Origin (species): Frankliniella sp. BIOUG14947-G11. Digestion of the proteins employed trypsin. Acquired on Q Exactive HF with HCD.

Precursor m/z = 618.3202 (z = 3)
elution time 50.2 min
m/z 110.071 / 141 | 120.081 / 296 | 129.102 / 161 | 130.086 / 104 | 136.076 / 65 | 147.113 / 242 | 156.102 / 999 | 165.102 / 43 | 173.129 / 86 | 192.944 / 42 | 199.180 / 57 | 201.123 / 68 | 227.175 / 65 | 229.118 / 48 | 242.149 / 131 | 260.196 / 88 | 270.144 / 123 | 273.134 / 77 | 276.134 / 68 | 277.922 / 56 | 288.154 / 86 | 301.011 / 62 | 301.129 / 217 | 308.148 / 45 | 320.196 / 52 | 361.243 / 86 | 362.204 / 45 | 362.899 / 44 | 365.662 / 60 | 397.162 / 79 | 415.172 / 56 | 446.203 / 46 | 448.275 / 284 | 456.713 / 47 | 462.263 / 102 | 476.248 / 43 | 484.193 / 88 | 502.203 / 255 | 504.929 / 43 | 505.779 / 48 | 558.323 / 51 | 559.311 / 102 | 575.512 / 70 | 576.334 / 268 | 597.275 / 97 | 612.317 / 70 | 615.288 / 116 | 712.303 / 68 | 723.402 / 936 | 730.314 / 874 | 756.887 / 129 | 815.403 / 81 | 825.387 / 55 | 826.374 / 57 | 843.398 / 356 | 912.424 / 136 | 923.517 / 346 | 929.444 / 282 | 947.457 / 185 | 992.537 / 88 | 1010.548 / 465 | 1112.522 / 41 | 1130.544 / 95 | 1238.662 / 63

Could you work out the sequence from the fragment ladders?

The precursor appears at m/z 618.3202 with charge 3+; its neutral mass is 1851.939 Da.

y series (read from the C-terminus; start 19.018, water plus a proton):
y1 147.113: +128.095 = K
y2 260.196: +113.083 = L/I
y3 361.243: +101.047 = T
y4 448.275: +87.032 = S
y5 576.334: +128.059 = Q
y6 723.402: +147.068 = F
y(n) 923.517: +200.115 = a gap that may be L/I + S, or T + V (this step gives no order)
y(n) 1010.548: +87.031 = S
y(n) 1238.662: +228.114 = a gap that may be D + L/I, or E + V (this step gives no order)
From the final y ion to the full peptide (MH+): 614.28 = a stretch that the mass alone does not identify

b series read N-terminus first; origin at a proton (1.007):
b2 301.129: +300.122 = a gap that may be H + Y, or N + W (this step gives no order)
b3 415.172: +114.043 = N
b4 502.203: +87.031 = S
b5 615.288: +113.085 = L/I
b6 730.314: +115.026 = D
b7 843.398: +113.084 = L/I
b9 1130.544: +287.146 = a gap that may be M + R, or T + W (this step gives no order)

Sequence with mass gaps: [gap 300.122]NSLDLS[gap 200.115]FQSTLK. Mass does not tell L from I, so L stands for either.

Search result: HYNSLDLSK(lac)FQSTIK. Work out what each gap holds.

- HY: calculated 300.122, observed 300.122
- K(lac): calculated 200.116, observed 200.115
Calculated mass 1851.937 Da; observed 1851.939 Da.

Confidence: fairly high
Fragment annotation: {"imm. H": 110.071, "imm. F": 120.081, "y1-18": 129.102, "y1-17": 130.086, "imm. Y": 136.076, "y1": 147.113, "internal-SL-28": 173.129, "internal-SL": 201.123, "internal-LD": 229.118, "y2": 260.196, "internal-SK(lac)-18": 270.144, "a2": 273.134, "internal-FQ": 276.134, "internal-SK(lac)": 288.154, "b2": 301.129, "b5^2": 308.148, "y3": 361.243, "y6^2": 362.204, "b6^2": 365.662, "b3-18": 397.162, "b3": 415.172, "y4": 448.275, "b8-18^2": 456.713, "y7^2": 462.263, "internal-K(lac)FQ": 476.248, "b4-18": 484.193, "b4": 502.203, "y8^2": 505.779, "y5-18": 558.323, "y5-17": 559.311, "y5": 576.334, "b5-18": 597.275, "prec-18^3": 612.317, "b5": 615.288, "b6-18": 712.303, "y6": 723.402, "b6": 730.314, "a7": 815.403, "b7-18": 825.387, "b7-17": 826.374, "b7": 843.398, "b8-18": 912.424, "y7": 923.517, "y8-18": 992.537, "y8": 1010.548, "b9": 1130.544, "y10": 1238.662}